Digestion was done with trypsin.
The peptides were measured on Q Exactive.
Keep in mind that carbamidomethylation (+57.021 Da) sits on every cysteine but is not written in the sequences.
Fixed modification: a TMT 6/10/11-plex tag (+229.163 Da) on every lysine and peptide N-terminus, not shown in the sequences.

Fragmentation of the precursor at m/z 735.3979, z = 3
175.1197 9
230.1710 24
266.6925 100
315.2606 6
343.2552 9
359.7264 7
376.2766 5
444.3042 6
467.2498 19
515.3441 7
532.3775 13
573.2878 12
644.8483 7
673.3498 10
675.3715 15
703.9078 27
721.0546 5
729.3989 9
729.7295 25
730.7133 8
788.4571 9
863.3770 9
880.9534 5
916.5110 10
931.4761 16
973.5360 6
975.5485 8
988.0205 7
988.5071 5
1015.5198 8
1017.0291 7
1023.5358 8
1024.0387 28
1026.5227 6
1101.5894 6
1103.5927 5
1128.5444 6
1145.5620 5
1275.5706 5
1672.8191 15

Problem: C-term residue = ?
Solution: R, arginine.

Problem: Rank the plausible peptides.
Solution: LTACLQGQQGAEADKR
Certainty: near certain, 99%

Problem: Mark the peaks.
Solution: 175.1197 is y1 | 532.3775 is y2 | 266.6925 is y2^2 | 359.7264 is y4^2 | 975.5485 is y7 | 1103.5927 is y8 | 644.8483 is y10^2 | 880.9534 is y14^2 | 931.4761 is y15^2 | 343.2552 is b1 | 444.3042 is b2 | 515.3441 is b3 | 675.3715 is b4 | 788.4571 is b5 | 916.5110 is b6 | 973.5360 is b7 | 1101.5894 is b8 | 1672.8191 is b14 | 315.2606 is a1 | 729.3989 is p-H2O^3 | 729.7295 is p-NH3^3 | 230.1710 is cleaved tag

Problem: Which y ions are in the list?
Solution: y1, y2, y4, y7, y8, y10, y14 and y15.

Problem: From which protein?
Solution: Rho GTPase-activating protein 44 (Arhgap44, Q5SSM3), residues 50 to 65.

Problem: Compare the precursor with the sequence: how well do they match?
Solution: Calculation gives m/z 735.4001, hence an error of -3.0 ppm.